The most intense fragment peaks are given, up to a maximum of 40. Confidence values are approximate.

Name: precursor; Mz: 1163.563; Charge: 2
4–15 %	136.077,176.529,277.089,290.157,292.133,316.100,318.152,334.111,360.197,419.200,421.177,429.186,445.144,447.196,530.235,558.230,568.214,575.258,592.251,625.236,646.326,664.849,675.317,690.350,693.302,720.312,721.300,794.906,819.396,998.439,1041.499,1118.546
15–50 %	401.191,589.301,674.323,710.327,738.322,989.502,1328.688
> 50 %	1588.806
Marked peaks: 136.077 = imm Y, 277.089 = internal-EM[Oxidation], 292.133 = b2, 316.100 = internal-EM[Oxidation]G-18, 318.152 = internal-M[Oxidation]GI, 334.111 = internal-EM[Oxidation]G, 421.177 = b3, 447.196 = internal-EM[Oxidation]GI, 568.214 = b4, 589.301 = y5, 625.236 = b5, 664.849 = y12^2, 674.323 = b6-64, 690.350 = y6, 710.327 = a6, 720.312 = b6-18, 721.300 = b6-17, 738.322 = b6, 794.906 = y14^2, 819.396 = y7, 989.502 = y9, 998.439 = b8, 1118.546 = y10, 1328.688 = y12, 1588.806 = y14
Proposed peptides:
1. YQEM[Oxidation]GIPYPLEGIETPSTER (confidence 99%)
Theoretical neutral mass: 2325.0835 Da | Intensity explained: 79% | Backbone bonds with an ion: 11 of 19 | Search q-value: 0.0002 | Observed mass: 2325.111 Da | Residues the ladder does not order: Y1-Q2, P7-Y8, P9-L10, G12-I13, P16-R20

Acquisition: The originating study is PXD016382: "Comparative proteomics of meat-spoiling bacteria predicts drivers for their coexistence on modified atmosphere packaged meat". Conditions of this sample: material: bacterial cells; medium: meat simulation medium; time: exponential growth phase. The protease used was trypsin. How were the spectra acquired? On Q Exactive HF-X, using HCD.